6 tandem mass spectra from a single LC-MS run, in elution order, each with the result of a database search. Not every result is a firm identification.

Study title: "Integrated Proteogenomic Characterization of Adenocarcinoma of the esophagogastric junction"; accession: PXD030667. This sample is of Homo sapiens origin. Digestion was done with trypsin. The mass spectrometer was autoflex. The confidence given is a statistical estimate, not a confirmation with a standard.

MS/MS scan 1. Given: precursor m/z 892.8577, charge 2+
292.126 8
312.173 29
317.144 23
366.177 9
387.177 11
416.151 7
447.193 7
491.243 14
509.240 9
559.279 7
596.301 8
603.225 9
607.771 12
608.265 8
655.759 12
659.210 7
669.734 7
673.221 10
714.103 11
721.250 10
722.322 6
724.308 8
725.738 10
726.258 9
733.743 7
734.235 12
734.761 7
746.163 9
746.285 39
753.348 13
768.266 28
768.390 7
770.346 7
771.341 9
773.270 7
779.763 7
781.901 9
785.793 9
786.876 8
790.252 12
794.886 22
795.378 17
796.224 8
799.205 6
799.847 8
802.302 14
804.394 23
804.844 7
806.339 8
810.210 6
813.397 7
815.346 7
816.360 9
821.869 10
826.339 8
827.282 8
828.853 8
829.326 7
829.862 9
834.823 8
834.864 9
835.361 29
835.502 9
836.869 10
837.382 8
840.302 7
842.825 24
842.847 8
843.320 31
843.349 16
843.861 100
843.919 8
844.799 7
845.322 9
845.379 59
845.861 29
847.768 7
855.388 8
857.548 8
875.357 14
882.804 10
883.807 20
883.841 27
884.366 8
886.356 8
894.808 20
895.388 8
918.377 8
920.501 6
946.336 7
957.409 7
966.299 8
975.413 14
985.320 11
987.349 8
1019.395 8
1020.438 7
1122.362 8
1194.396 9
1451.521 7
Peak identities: 312.17 y2 +HR; 918.38 y7; 975.41 y8 +G; 607.77 y11++ +PAA; 317.14 b4; 957.41 y8-H2O; 1451.52 y13-NH3; 726.26 y13-NH3++; 721.25 b8-H2O; 843.86 parent-H3PO4++; 883.84 parent-H2O++
Match: SSAASS(+79.97)PAAGRS(+79.97)PADHR
Probability correct: 0.70
Runners-up: SSAAS(+79.97)SPAAGRS(+79.97)PADHR 0.10; S(+79.97)SAASSPAAGRS(+79.97)PADHR 0.05
The peaks do not settle the modification site.

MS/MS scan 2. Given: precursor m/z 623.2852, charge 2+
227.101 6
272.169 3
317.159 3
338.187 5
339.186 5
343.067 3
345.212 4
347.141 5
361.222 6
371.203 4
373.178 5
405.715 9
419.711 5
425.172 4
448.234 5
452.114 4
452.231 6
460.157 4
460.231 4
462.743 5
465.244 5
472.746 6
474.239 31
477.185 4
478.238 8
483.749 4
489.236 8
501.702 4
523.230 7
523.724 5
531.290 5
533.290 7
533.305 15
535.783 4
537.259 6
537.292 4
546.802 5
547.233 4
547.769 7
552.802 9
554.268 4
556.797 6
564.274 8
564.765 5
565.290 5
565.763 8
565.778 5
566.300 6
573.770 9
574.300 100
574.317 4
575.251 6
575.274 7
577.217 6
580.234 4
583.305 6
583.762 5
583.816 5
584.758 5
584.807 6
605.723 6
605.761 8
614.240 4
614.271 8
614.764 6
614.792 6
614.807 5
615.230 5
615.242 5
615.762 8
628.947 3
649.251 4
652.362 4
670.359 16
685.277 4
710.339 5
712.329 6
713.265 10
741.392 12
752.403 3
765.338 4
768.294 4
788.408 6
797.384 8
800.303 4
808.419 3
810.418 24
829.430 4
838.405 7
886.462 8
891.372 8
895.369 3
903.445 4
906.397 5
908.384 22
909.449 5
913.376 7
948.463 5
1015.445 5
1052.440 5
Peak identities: 533.31 y5; 670.36 y6 +H; 741.39 y7 +A; 371.20 y7++; 908.38 y8 +S(+79.97); 523.23 y9++ +H; 338.19 b3 +SLH; 713.27 b6 +S(+79.97)AH; 800.30 b7 +S; 913.38 b8 +L; 652.36 y6-H2O; 810.42 y8-H3PO4; 891.37 y8-NH3; 405.72 y8-H3PO4++; 474.24 y9-H3PO4++; 478.24 b5-H3PO4; 895.37 b8-H2O; 886.46 b9-H3PO4; 685.28 a6; 574.30 parent-H3PO4++; 614.27 parent-H2O++; 614.76 parent-NH3++
Match: SLHS(+79.97)AHSLASR
Probability correct: 0.99
Modified residues: phosphorylation on S4
Share of listed intensity explained: 44%
Bonds covered: 7 of 10
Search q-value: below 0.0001

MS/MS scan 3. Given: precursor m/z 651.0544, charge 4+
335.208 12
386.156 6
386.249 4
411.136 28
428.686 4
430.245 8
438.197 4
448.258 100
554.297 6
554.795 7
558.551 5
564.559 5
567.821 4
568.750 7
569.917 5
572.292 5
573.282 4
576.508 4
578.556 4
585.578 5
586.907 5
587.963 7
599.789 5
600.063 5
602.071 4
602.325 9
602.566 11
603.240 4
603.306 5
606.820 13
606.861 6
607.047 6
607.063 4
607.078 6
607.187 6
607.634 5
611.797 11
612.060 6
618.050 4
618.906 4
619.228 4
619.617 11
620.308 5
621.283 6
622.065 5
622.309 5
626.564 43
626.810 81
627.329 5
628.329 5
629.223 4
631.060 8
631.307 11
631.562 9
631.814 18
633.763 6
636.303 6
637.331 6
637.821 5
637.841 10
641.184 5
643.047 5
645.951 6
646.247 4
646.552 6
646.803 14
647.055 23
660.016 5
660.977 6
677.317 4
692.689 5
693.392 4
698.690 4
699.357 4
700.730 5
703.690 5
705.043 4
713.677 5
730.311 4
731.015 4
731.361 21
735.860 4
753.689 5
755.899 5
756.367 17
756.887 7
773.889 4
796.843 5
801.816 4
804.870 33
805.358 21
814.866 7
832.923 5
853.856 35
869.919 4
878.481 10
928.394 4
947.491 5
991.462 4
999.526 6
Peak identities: 335.21 y5++; 448.26 y7++ +PE; 554.30 y9++ +PD; 660.98 y16+++; 698.69 y17+++ +I; 411.14 b3 +SRS(+79.97); 621.28 b5 +PI; 853.86 b14++; 878.48 y7-NH3; 637.33 y11-H3PO4++; 677.32 y11-H2O++; 805.36 b7-H2O; 804.87 b14-H3PO4++; 626.56 parent-H3PO4++++; 646.55 parent-H2O++++; 646.80 parent-NH3++++; 554.80 y9++ isotope; 626.81 parent-H3PO4++++ isotope; 647.06 parent-NH3++++ isotope
Match: SRS(+79.97)PITTNHRPS(+79.97)PDPEQRPLR
Probability correct: 0.55
Runners-up: S(+79.97)RSPITTNHRPS(+79.97)PDPEQRPLR 0.10; SRS(+79.97)PIT(+79.97)TNHRPSPDPEQRPLR 0.10; SRS(+79.97)PITT(+79.97)NHRPSPDPEQRPLR 0.10
The peaks do not settle the modification site.

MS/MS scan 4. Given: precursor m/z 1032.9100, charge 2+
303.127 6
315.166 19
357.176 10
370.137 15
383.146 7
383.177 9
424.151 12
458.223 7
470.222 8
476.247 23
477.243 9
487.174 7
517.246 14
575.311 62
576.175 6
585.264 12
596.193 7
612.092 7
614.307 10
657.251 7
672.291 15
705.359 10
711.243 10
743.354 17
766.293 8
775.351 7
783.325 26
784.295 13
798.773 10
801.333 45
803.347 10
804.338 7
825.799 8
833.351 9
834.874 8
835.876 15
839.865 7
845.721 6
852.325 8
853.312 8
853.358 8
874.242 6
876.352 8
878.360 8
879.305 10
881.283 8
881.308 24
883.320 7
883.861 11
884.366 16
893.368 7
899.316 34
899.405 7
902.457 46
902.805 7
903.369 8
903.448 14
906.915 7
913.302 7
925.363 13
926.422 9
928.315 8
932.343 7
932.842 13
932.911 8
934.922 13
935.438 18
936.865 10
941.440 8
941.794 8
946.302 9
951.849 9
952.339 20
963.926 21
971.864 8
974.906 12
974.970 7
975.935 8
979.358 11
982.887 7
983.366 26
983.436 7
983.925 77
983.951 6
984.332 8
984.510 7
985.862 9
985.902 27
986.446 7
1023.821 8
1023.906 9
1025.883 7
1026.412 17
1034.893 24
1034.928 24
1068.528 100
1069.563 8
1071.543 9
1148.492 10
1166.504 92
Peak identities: 476.25 y4; 575.31 y5 +V; 902.46 y8 +PTE; 1166.50 y10 +PS(+79.97); 932.84 y17++; 315.17 b3 +TVN; 899.32 b9; 1068.53 y10-H3PO4; 1148.49 y10-H2O; 766.29 y13-H2O++; 783.33 y15-H3PO4++; 883.86 y17-H3PO4++; 585.26 b7-H3PO4; 672.29 b8-H3PO4; 801.33 b9-H3PO4; 881.31 b9-H2O; 979.36 b10-NH3; 983.93 parent-H3PO4++; 1023.91 parent-H2O++; 884.37 y17-H3PO4++ isotope
Match: TVNSGGS(+79.97)SEPS(+79.97)PTEVDVSR
Probability correct: 0.70
Runners-up: TVNS(+79.97)GGSSEPS(+79.97)PTEVDVSR 0.15; TVNSGGSS(+79.97)EPS(+79.97)PTEVDVSR 0.15
The peaks do not settle the modification site.

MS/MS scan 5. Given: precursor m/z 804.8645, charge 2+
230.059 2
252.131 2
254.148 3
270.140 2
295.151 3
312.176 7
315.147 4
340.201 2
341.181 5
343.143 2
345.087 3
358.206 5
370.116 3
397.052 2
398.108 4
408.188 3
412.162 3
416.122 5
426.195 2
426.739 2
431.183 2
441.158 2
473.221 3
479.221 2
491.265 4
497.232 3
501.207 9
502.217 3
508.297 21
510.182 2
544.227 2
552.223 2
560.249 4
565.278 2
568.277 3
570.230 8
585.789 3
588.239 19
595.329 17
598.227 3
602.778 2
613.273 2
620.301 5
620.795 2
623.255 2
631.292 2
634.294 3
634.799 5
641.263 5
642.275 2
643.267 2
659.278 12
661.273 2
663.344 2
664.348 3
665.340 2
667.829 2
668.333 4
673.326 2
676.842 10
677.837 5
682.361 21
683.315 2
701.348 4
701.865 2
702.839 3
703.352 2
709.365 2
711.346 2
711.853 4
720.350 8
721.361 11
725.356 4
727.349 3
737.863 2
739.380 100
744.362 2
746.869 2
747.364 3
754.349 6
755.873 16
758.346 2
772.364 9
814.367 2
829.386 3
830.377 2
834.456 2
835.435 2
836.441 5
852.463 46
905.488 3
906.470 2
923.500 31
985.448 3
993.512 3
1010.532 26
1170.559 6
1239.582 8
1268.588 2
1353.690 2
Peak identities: 312.18 y2 +HR; 508.30 y4 +PV; 595.33 y5 +S; 682.36 y6 +S; 739.38 y7 +G; 852.46 y8 +L; 426.74 y8++; 923.50 y9 +A; 1010.53 y10 +S; 1170.56 y11 +C(+57.02); 585.79 y11++; 295.15 y2-NH3; 491.27 y4-NH3; 664.35 y6-H2O; 834.46 y8-H2O; 835.44 y8-NH3; 905.49 y9-H2O; 906.47 y9-NH3; 993.51 y10-NH3; 1239.58 y12-H3PO4; 620.30 y12-H3PO4++; 676.84 y13-H3PO4++; 720.35 y14-H3PO4++; 254.15 b3-H2O; 341.18 b4-H3PO4; 501.21 b5-H3PO4; 588.24 b6-H3PO4; 659.28 b7-H3PO4; 772.36 b8-H3PO4; 829.39 b9-H3PO4; 755.87 parent-H3PO4++
Match: ASLS(+79.97)C(+57.02)SALGSSPVHR
Probability correct: 0.98
Modified residues: phosphorylation on S4 and carbamidomethylation on C5
Share of listed intensity explained: 67%
Bonds covered: 9 of 14
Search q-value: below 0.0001

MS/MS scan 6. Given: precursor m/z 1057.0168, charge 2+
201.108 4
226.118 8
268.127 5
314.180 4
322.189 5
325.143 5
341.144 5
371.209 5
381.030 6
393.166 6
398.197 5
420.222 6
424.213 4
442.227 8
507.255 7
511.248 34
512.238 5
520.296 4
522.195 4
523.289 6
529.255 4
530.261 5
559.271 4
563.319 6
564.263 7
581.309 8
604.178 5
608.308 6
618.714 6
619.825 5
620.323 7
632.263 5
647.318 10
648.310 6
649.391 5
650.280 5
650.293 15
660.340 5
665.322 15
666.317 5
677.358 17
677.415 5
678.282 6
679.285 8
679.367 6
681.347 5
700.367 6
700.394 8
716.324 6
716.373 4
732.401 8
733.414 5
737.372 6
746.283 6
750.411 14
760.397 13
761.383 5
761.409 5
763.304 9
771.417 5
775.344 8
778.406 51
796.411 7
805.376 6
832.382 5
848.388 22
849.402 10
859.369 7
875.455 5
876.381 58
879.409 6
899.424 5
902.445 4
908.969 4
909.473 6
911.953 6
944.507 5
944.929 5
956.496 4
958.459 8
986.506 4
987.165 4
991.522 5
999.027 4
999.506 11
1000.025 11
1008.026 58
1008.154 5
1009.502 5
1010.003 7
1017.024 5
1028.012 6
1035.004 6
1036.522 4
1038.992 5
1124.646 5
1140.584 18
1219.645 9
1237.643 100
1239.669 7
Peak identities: 322.19 y2 +FR; 563.32 y4 +QL; 700.39 y5 +H; 771.42 y6 +A; 956.50 y8 +AN; 1140.58 y10 +PS; 1237.64 y11 +P; 442.23 b4; 763.30 b7 +S(+79.97)PG; 876.38 b8 +I; 1219.65 y11-H2O; 908.97 y17-H3PO4++; 424.21 b4-H2O; 511.25 b5-H3PO4; 608.31 b6-H3PO4; 665.32 b7-H3PO4; 746.28 b7-NH3; 778.41 b8-H3PO4; 859.37 b8-NH3; 875.46 b9-H3PO4; 848.39 a8; 1008.03 parent-H3PO4++; 909.47 y17-H3PO4++ isotope
Match: TPKDS(+79.97)PGIPPSANAHQLFR
Probability correct: 0.55
Runners-up: T(+79.97)PKDSPGIPPSANAHQLFR 0.40
The peaks do not settle the modification site.